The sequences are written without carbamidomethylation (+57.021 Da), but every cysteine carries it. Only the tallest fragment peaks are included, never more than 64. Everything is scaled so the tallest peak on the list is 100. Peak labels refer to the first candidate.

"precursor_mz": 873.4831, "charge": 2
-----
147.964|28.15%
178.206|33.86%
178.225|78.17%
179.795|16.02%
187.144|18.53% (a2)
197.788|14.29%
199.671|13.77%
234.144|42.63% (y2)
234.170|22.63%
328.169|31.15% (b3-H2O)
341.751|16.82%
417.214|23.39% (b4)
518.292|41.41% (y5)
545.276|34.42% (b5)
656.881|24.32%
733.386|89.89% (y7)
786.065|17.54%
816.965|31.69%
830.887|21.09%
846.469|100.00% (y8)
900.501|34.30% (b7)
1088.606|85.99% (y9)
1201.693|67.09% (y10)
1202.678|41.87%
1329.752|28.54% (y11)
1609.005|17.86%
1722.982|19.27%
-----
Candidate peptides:
  LTMAQLK[+114.0429]ISQGNISK, 0.99
Modifications: a diglycine remnant of ubiquitin on K7
Molecular formula: C74H132N22O24S
Mass error: +0.6 ppm
Share of listed intensity explained: 60%
Source protein: Signal recognition particle subunit SRP72 (SRP72, O76094)
Precursor neutral mass: 1744.952 Da
Residues whose order the peaks leave open: L1-A4, S9-Q10, G11-I13, S14-K15

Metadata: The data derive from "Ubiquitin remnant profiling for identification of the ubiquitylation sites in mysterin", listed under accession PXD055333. Sample origin: Homo sapiens. Protein digestion was performed with trypsin. These are HCD spectra acquired on Orbitrap Fusion Lumos.